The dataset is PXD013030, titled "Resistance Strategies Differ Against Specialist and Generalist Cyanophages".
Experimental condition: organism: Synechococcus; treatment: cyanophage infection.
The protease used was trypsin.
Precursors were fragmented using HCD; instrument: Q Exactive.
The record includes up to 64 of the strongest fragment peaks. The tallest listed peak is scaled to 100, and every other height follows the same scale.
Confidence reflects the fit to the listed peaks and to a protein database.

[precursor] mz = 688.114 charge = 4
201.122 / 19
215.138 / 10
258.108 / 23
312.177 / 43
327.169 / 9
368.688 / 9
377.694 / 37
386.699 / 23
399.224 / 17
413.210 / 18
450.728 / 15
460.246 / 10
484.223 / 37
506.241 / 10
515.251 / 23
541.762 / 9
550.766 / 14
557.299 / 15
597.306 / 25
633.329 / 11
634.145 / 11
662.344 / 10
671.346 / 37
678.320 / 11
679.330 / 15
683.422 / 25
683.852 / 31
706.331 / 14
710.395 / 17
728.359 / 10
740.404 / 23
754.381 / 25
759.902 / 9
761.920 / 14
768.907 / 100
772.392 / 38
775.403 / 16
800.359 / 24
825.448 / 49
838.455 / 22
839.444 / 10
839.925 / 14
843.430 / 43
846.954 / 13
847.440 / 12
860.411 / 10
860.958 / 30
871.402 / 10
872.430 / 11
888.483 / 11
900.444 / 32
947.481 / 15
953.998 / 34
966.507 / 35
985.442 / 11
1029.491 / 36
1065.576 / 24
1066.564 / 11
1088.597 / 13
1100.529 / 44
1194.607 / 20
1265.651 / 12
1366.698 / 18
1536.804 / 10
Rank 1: RIEGTNTAGEAIGLTAEVQQLLGDHR (confident)
Modifications: none
Molecular formula: C115H193N37O41
Calculated mass: 2748.4155 Da
Bond coverage: 19 of 25
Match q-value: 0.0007
Measured neutral mass: 2748.427 Da
Cleavage: one end was not made by the enzyme
Order not fixed by the main ion series: R1-T5, G23-D24, H25-R26
Fragment matches: y14^2 = 768.91; y15^2 = 825.45; b11 = 1100.53; b8 = 843.43; y2 = 312.18; b7 = 772.39; b6 = 671.35; y4 = 484.22; b7-H2O^2 = 377.69; b10 = 1029.49; y8 = 966.51; y18^2 = 954.00; b9 = 900.44; y12^2 = 683.85; y16^2 = 860.96; b7-H2O = 754.38; y5 = 597.31; y9 = 1065.58; b7^2 = 386.70; b10^2 = 515.25; y13^2 = 740.40; int. AGE = 258.11; y7 = 838.46; y10 = 1194.61; y12 = 1366.70; b8-H2O^2 = 413.21; int. LLGD = 399.22; y6 = 710.40; b5 = 557.30; b19-H2O^2 = 947.48; b9^2 = 450.73; b11^2 = 550.77; y11 = 1265.65; y11^2 = 633.33; y14 = 1536.80; int. LT = 215.14; b10-H2O^2 = 506.24; y14-H2O^2 = 759.90; b11-H2O^2 = 541.76; b6-H2O^2 = 327.17